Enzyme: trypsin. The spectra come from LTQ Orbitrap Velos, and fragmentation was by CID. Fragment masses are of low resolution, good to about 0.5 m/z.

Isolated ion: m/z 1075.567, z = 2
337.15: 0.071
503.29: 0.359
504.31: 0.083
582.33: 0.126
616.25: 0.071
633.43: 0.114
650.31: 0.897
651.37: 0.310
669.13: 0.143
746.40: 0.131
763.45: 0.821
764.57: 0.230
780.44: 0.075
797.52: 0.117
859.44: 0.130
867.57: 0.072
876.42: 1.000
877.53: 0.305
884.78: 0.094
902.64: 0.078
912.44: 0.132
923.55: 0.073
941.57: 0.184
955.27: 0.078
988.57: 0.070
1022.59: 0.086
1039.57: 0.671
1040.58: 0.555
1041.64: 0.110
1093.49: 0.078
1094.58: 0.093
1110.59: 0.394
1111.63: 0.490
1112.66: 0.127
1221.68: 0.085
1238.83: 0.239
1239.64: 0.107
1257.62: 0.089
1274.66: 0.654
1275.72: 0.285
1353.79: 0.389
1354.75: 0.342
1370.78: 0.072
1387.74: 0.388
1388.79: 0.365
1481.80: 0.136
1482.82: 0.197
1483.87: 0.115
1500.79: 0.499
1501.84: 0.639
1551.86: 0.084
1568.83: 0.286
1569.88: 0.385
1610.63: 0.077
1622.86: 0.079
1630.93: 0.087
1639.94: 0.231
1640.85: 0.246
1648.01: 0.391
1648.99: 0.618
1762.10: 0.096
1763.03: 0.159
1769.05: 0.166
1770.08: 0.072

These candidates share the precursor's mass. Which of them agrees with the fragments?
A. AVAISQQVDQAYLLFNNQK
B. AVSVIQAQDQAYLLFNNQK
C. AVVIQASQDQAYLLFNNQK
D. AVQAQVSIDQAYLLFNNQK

Option C: AVVIQASQDQAYLLFNNQK. b and y ions with a match: 18 for A, 19 for B, 22 for C and 17 for D.

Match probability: 99%
Peak identities: y7 (876.42) | y5 (650.31) | y6 (763.45) | y8 (1039.57) | b12 (1274.66) | b14 (1500.79) | b11 (1111.63) | y9 (1110.59) | b15 (1648.01) | y11 (1353.79) | b13 (1387.74) | b13 iso1 (1388.79) | y4 (503.29) | y11 iso1 (1354.75) | y5 iso1 (651.37) | y7 iso1 (877.53) | y13 (1568.83) | b12 iso1 (1275.72) | y14 iso1 (1640.85) | y10 (1238.83) | y14 (1639.94) | y6 iso1 (764.57) | b14-H2O (1482.82) | y12 (1481.80) | b9 (912.44) | y6-NH3 (746.40) | y7-NH3 (859.44) | b11 iso1 (1112.66) | b6 (582.33) | b8 (797.52) | b14-H2O iso1 (1483.87) | y10 iso1 (1239.64) | y15^2 (884.78) | b11-NH3 (1094.58) | b12-NH3 (1257.62) | b15-NH3 (1630.93) | b10-H2O or y8-NH3 (1022.59) | y10-NH3 (1221.68) | y13-NH3 (1551.86) | y4 iso1 (504.31) | y14-NH3 (1622.86) | b8-NH3 (780.44) | b13-NH3 (1370.78)